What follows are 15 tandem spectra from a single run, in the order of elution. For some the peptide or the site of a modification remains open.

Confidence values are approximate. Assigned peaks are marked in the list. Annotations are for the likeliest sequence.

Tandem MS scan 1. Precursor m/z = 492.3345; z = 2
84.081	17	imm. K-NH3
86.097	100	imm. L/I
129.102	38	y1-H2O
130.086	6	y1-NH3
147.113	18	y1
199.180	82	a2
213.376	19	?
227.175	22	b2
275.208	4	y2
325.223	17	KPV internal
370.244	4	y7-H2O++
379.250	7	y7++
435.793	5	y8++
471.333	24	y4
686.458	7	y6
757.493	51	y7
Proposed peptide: LIASKPVKK (95%)

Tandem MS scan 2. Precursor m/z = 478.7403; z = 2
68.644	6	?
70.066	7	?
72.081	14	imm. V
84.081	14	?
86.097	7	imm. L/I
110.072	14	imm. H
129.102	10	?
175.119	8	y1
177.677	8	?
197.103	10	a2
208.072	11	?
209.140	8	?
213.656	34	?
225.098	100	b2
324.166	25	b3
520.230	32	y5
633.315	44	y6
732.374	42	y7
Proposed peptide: SHVIGAC[Carbamidomethyl]GR (80%) or another sequence or form (20%)

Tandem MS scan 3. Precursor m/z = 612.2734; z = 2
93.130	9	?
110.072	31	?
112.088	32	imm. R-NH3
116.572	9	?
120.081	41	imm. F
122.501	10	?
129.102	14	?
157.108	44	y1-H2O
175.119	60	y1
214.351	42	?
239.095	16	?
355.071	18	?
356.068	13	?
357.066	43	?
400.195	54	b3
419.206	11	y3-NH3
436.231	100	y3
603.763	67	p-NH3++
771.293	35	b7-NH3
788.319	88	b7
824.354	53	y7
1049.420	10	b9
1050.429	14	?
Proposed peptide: RQDGSEDFNR (65%) or another sequence or form (35%)

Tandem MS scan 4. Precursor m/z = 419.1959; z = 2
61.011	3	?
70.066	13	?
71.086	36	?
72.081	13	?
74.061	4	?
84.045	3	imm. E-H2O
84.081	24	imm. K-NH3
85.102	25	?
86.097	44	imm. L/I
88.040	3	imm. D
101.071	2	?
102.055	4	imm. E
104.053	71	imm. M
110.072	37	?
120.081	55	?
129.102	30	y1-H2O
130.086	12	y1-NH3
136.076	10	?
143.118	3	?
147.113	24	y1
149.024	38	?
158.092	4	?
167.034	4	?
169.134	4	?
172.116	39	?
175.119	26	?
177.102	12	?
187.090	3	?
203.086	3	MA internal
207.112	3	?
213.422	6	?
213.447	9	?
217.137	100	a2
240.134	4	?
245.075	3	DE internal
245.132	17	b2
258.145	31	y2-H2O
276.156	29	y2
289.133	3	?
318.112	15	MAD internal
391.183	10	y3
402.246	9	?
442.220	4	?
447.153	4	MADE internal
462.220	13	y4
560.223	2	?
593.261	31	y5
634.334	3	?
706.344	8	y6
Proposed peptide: MLMADEK (98%)

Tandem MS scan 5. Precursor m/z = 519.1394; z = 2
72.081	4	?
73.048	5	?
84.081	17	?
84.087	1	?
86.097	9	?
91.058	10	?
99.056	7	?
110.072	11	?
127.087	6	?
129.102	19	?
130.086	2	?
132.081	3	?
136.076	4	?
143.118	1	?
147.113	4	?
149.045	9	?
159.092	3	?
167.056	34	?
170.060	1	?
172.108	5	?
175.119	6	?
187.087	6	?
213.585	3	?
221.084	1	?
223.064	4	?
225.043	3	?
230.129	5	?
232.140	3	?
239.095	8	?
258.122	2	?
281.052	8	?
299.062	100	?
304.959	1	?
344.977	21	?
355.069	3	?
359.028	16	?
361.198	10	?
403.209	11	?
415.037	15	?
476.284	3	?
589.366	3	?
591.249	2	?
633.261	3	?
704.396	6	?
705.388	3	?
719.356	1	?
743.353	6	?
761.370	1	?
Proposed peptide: unidentified

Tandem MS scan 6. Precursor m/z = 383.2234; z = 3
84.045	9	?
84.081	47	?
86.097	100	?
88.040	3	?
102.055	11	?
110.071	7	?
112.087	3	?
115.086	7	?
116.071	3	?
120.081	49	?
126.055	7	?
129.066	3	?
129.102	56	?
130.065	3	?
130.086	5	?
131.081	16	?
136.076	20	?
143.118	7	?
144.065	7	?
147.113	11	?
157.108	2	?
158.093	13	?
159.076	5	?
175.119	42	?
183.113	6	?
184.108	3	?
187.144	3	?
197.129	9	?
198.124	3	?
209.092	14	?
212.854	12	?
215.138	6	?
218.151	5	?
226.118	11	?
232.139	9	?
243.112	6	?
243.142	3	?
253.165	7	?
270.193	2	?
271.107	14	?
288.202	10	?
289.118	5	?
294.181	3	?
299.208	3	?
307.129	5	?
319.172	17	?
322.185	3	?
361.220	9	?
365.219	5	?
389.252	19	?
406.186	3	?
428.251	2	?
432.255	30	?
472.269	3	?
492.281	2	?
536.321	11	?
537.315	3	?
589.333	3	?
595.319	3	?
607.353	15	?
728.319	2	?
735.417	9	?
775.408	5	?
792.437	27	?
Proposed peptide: unidentified

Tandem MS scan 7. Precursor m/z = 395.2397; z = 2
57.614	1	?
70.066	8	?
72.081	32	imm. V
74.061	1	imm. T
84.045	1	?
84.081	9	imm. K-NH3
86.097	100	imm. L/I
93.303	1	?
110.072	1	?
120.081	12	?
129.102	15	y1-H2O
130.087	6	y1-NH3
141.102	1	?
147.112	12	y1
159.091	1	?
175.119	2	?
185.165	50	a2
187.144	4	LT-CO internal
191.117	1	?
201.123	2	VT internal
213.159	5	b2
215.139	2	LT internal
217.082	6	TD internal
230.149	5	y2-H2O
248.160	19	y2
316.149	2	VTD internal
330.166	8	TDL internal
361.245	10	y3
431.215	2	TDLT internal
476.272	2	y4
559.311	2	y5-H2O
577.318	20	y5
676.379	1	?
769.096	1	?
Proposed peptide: LVTDLTK (95%)

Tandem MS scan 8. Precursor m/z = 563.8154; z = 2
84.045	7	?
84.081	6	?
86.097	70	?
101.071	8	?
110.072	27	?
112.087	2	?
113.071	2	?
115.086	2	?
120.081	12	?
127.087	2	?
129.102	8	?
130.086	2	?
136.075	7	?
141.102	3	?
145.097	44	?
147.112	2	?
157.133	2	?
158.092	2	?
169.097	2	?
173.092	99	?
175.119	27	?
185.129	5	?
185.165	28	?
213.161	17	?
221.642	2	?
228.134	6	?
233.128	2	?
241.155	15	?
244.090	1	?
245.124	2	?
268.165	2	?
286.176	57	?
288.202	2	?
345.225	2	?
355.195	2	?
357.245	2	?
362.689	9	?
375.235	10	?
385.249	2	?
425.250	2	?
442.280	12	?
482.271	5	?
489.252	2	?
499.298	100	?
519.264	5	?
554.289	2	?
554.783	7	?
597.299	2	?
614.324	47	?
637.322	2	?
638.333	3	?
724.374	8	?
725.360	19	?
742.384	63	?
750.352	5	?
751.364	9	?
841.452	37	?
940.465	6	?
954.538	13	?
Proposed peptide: unidentified

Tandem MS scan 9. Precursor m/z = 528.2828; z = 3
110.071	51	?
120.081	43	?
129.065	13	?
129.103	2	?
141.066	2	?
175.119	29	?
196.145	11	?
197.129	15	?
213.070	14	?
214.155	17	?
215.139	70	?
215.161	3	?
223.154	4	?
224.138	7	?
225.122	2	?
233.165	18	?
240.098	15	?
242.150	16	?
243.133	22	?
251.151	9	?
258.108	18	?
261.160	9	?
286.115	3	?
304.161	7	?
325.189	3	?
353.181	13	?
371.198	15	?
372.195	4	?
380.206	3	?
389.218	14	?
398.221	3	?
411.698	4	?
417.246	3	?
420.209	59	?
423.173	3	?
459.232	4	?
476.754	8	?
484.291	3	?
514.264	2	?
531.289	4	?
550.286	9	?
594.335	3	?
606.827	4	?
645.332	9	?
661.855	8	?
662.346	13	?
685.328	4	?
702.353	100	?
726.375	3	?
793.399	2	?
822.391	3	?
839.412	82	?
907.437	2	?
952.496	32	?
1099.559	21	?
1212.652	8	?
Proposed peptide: not identified

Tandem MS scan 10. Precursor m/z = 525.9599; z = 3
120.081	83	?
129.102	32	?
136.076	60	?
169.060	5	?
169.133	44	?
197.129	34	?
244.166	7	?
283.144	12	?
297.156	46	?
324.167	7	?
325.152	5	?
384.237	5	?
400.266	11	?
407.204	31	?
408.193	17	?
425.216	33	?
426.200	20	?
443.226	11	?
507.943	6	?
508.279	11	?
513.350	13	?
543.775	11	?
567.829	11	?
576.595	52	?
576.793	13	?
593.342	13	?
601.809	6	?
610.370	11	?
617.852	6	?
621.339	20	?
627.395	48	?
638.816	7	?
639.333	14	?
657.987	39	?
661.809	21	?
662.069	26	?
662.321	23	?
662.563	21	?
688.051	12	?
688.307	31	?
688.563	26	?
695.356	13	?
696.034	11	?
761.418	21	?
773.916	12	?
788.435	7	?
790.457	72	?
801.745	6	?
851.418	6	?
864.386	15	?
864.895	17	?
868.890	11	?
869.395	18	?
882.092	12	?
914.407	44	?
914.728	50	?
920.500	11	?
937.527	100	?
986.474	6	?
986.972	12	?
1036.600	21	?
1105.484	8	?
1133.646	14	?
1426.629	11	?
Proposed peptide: no confident match

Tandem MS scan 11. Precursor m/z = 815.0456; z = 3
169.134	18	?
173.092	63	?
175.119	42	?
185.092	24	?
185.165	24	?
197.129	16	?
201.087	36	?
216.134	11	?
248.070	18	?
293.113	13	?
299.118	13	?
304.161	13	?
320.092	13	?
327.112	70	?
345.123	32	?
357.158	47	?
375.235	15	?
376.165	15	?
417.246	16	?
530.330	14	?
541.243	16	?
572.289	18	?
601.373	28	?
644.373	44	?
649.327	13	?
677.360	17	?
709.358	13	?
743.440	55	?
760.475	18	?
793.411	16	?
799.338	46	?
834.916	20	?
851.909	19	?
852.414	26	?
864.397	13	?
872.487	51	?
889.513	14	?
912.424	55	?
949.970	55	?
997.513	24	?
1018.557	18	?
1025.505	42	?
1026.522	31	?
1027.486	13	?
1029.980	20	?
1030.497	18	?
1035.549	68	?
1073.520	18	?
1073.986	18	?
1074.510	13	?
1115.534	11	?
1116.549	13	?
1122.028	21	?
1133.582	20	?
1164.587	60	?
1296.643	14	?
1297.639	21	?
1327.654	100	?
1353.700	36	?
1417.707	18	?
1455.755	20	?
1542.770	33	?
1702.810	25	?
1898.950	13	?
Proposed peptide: none found

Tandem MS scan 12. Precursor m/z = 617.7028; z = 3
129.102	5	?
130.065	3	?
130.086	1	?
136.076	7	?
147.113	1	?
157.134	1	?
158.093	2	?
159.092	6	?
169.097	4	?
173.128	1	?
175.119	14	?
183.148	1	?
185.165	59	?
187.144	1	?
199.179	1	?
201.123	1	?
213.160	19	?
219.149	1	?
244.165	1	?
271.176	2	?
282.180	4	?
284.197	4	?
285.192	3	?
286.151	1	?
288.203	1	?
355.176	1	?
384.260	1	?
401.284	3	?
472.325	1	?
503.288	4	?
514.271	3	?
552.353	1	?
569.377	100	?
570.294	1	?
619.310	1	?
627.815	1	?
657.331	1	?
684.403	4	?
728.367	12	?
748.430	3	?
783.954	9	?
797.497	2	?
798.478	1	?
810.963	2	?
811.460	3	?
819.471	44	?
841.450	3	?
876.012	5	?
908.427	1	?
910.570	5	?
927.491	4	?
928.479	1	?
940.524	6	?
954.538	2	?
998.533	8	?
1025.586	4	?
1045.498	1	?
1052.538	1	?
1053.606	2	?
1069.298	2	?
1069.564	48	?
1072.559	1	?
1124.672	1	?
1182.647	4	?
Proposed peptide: not identified

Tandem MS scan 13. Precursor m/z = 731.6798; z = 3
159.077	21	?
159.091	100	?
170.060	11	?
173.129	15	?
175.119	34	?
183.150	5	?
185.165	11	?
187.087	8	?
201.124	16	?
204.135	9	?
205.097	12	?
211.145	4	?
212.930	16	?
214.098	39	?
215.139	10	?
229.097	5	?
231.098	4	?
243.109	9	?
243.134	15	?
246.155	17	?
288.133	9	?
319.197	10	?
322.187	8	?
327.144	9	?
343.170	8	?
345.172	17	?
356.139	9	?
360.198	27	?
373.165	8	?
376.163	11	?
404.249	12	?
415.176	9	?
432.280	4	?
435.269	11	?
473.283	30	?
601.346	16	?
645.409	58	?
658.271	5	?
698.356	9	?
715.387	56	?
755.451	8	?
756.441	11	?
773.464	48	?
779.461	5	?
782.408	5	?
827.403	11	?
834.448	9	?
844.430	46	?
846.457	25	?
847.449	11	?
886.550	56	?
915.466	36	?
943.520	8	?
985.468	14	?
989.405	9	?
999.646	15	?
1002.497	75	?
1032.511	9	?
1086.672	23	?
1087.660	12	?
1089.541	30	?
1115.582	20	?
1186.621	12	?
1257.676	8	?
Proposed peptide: no confident match

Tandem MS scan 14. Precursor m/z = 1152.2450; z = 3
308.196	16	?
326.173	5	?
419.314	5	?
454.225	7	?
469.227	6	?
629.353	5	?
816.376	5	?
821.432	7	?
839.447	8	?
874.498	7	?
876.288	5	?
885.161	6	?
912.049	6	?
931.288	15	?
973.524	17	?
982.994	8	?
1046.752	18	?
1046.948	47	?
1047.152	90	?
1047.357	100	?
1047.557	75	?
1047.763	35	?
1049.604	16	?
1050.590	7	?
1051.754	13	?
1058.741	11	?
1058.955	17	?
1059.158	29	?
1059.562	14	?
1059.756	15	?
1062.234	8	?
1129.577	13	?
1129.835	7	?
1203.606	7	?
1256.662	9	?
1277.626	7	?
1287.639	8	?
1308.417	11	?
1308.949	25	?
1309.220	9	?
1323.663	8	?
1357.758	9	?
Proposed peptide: unknown

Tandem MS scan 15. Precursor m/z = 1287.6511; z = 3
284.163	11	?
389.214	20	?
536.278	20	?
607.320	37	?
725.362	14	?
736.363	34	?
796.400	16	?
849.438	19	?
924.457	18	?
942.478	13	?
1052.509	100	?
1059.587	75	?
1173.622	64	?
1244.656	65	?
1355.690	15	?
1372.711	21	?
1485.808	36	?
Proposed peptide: none found

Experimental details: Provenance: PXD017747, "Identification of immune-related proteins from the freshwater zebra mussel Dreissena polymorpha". Sampled organism(s): Dreissena polymorpha. For digestion, trypsin was used. Instrument used: Q Exactive HF.